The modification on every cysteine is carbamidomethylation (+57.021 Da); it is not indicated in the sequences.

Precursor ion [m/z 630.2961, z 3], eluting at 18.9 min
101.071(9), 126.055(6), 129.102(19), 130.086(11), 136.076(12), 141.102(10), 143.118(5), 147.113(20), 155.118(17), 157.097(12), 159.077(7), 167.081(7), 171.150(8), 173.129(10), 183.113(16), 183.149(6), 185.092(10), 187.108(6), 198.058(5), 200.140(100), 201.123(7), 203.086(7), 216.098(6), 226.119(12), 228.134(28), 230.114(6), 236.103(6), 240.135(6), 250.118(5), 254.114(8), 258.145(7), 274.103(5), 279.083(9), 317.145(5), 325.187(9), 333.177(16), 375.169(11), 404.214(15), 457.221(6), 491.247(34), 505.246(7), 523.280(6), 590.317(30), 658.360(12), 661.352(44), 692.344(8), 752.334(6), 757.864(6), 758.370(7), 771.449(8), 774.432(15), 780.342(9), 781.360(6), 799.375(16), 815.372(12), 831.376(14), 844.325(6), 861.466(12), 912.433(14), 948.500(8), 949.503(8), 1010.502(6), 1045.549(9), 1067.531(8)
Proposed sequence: unidentified
Observed mass: 1887.866 Da

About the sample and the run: Proteins were cut into peptides with trypsin. Peptides were fragmented with HCD and the spectra were recorded on Q Exactive HF.